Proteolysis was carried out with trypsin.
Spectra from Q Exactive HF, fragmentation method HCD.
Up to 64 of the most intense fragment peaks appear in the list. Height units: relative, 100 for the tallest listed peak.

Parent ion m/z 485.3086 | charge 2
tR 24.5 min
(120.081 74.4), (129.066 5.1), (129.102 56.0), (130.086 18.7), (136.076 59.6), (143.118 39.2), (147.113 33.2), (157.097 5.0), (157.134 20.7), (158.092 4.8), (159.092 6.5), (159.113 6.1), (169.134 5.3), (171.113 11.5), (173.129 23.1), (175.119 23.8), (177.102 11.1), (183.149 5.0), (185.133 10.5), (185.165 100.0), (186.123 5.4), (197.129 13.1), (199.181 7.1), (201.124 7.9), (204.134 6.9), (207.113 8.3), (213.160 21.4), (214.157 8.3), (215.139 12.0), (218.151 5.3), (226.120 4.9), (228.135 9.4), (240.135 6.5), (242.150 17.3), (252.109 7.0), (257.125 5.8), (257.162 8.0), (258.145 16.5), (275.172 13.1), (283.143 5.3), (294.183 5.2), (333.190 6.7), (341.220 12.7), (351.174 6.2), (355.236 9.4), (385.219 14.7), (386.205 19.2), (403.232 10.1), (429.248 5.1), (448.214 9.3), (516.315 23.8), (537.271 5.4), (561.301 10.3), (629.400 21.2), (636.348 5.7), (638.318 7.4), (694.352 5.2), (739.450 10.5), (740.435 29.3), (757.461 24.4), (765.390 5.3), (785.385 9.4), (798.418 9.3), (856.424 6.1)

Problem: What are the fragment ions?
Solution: 147.113 y1+, 275.172 y2+, 403.232 y3+, 516.315 y4+, 629.400 y5+, 757.461 y6+, 213.160 b2+, 341.220 b3+, 129.102 y1-H2O+, 130.086 y1-NH3+, 257.162 y2-H2O+, 258.145 y2-NH3+, 385.219 y3-H2O+, 386.205 y3-NH3+, 740.435 y6-NH3+, 185.165 a2+, 355.236 QLL internal

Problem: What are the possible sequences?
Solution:
1. LVQLLQQK 99%

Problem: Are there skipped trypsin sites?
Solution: No.

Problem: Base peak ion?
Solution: What appears at m/z 185.165 is a2+, namely the first 2 residues (LV), charge 1+, minus CO.

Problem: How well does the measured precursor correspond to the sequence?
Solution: The expected m/z is 485.3082, making the error +0.8 ppm.